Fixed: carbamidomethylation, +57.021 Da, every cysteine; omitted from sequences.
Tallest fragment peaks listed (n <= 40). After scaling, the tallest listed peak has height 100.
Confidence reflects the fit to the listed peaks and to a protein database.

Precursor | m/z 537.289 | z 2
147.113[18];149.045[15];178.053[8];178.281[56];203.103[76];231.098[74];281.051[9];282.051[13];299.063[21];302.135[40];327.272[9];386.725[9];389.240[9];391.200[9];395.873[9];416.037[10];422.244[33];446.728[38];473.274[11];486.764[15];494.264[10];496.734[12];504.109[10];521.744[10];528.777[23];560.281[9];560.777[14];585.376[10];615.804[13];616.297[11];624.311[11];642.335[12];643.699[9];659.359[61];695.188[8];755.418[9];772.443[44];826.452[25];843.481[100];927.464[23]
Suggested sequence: TEALGRNGQK (0.98)
Calculated mass: 1072.5625 Da
Matched intensity: 63%
Bonds covered: 5 of 9
From protein: AT-rich interactive domain-containing protein 5B (ARID5B, Q14865)
Position in protein: 131-140
Measured neutral mass: 1072.563 Da
Interpreted peaks: 147.113 = y1, 659.359 = y6, 772.443 = y7, 386.725 = y7 2+, 843.481 = y8, 422.244 = y8 2+, 486.764 = y9 2+, 231.098 = b2, 302.135 = b3, 927.464 = b9, 642.335 = y6-NH3, 755.418 = y7-NH3, 826.452 = y8-NH3, 391.200 = b8-H2O 2+, 203.103 = a2, 528.777 = precursor-NH3 2+

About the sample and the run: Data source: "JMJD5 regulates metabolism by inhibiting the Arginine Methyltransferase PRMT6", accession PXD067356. Species in the dataset: Homo sapiens and Mus musculus. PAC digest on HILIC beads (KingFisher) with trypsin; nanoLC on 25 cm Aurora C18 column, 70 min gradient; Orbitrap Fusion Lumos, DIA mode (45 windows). The sample: genotype: JMJD5 wild type. Enzyme: trypsin. Tandem mass spectra were obtained on Orbitrap Fusion Lumos by means of HCD fragmentation.